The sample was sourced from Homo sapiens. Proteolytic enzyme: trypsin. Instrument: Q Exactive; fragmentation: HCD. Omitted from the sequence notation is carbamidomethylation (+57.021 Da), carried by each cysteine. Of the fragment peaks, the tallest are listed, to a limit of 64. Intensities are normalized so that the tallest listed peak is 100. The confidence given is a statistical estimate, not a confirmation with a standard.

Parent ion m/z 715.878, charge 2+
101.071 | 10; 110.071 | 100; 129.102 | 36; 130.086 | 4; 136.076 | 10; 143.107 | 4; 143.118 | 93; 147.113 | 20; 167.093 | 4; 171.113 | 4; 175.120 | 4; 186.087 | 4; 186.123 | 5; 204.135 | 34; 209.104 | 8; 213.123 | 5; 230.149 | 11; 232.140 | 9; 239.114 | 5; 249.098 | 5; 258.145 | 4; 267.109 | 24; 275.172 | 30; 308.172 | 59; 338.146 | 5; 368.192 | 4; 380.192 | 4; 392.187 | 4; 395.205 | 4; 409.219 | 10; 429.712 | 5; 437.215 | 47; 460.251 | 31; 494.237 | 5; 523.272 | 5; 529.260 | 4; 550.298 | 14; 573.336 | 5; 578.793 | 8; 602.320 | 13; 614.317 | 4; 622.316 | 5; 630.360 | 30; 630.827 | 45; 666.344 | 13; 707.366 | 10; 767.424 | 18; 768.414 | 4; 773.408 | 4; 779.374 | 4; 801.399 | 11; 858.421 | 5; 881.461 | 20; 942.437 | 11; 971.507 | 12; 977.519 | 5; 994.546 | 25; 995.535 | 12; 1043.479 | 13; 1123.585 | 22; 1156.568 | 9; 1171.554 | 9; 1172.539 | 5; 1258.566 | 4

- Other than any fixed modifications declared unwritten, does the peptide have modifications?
  None to report.

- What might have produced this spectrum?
  VAHEINHGIGQAGK
Certainty: 99%

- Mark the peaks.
  Q immonium 101.071 | H immonium 110.071 | y1-H2O 129.102 | y1-NH3 130.086 | a2 143.118 | y1 147.113 | b2 171.113 | internal GQ 186.087 | y2-H2O 186.123 | y2 204.135 | internal AH 209.104 | internal HE-CO 239.114 | internal HE-H2O 249.098 | y3-NH3 258.145 | internal HE 267.109 | y3 275.172 | b3 308.172 | internal AHE 338.146 | internal HEI 380.192 | a4 409.219 | b8++ 429.712 | b4 437.215 | y5 460.251 | internal HEIN 494.237 | b5 550.298 | y6 573.336 | b11++ 578.793 | b12++ 614.317 | y12-NH3++ 622.316 | y7 630.360 | y12++ 630.827 | y13++ 666.344 | p-NH3++ 707.366 | a7 773.408 | b7 801.399 | b8 858.421 | y9 881.461 | b9 971.507 | y10-NH3 977.519 | y10 994.546 | y11 1123.585

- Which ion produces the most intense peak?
  The peak at m/z 110.071 comes from H immonium, that is, the immonium ion of histidine.

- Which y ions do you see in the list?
  y1, y2, y3, y5, y6, y7, y9, y10, y11, y12 and y13.